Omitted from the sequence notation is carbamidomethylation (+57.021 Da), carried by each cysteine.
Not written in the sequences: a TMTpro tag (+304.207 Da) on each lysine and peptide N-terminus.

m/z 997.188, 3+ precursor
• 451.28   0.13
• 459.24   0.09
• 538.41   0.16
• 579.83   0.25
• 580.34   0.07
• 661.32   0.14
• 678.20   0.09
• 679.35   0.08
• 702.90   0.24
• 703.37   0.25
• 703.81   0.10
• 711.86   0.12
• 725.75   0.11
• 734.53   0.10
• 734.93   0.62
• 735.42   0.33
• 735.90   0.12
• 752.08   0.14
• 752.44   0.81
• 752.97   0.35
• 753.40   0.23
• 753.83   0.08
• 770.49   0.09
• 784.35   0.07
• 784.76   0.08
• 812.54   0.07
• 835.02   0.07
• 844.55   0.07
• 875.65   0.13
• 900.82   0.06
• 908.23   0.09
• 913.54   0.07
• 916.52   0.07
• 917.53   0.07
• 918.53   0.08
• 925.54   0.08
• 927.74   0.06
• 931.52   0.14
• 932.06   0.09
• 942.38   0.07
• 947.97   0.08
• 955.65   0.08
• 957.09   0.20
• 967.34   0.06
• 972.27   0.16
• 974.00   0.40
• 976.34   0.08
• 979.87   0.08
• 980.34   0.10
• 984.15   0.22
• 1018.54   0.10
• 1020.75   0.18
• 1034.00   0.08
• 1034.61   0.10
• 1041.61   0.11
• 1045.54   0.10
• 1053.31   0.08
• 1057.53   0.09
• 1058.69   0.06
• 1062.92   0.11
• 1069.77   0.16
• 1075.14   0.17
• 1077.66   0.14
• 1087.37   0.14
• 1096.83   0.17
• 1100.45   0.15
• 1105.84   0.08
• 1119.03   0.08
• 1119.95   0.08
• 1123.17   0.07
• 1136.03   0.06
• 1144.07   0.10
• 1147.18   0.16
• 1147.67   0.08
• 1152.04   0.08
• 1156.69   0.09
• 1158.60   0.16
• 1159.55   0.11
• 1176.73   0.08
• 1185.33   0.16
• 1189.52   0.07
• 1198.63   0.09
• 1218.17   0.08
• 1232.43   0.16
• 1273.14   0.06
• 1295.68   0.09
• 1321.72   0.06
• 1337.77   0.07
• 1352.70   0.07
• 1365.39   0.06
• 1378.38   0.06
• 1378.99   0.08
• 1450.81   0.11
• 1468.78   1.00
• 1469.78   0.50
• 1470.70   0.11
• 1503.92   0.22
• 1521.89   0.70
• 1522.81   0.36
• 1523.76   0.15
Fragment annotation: y1+ at 451.28; y2+ at 538.41; y4+ at 752.44; y7+ at 1057.53; y10+ at 1468.78; y10++ at 734.93; y11++ at 784.76; y12++ at 835.02; y13++ at 916.52; b4+ at 770.49; b6+ at 1045.54; b7+ at 1158.60; b8+ at 1321.72; b10+ at 1521.89; y7+ 13C at 1058.69; b7+ 13C at 1159.55; y10+ 13C at 1469.78; b10+ 13C at 1522.81
Putative peptide: AFCSFQIYTVPWQGTM[Oxidation]TLSK (0.98)
Molecular formula: C125[13C]14H211N27[15N]4O37S2; Calculated mass: 2988.5375 Da; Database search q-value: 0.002; Order not shown by the fragments: A1-S4, F5-Q6, P11-Q13, G14-M16, T17-L18

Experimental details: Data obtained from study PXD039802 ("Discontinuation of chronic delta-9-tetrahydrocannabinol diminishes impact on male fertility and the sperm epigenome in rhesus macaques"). The biological material was derived from Macaca mulatta. Adult male rhesus macaques consumed daily THC edibles with stepwise dose increases, then stopped THC; each animal served as its own control. Seminal fluid was sampled before THC, at moderate and heavy THC doses, and after discontinuation, and compared by TMT quantitative proteomics. Experimental condition: run type: fraction series; material: seminal fluid; mixed conditions: pre-THC, moderate THC, heavy THC and post-discontinuation samples plus pooled reference. Digestion of the proteins employed trypsin. Spectra from Orbitrap Fusion. Fragment m/z values are accurate only to about 0.5.